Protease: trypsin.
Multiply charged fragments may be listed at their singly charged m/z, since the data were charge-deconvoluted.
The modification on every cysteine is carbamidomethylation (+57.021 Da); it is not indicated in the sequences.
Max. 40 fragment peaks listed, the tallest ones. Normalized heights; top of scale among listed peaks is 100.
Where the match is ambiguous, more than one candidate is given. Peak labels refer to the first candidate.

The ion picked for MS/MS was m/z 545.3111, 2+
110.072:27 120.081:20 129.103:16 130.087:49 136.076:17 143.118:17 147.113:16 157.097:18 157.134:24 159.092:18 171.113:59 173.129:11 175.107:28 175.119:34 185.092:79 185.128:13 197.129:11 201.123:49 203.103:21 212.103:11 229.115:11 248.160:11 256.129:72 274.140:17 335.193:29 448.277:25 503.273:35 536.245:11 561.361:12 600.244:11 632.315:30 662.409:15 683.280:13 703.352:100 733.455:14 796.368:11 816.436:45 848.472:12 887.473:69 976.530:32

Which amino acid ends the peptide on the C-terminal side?
K, that is, lysine.

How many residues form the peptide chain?
Peptide length = 11 residues.

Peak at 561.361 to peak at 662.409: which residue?
They sit 101.048 apart, and that matches threonine (T) (residue mass 101.048).

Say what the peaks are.
129.103 [y1-H2O]; 130.087 [y1-NH3]; 143.118 [a2]; 147.113 [y1]; 171.113 [b2]; 248.160 [y2]; 335.193 [y3]; 448.277 [y4]; 561.361 [y5]; 662.409 [y6]; 848.472 [y8]; 976.530 [y10]

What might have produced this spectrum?
LGADATILSTK
Match probability: 99%
Runners-up: n/a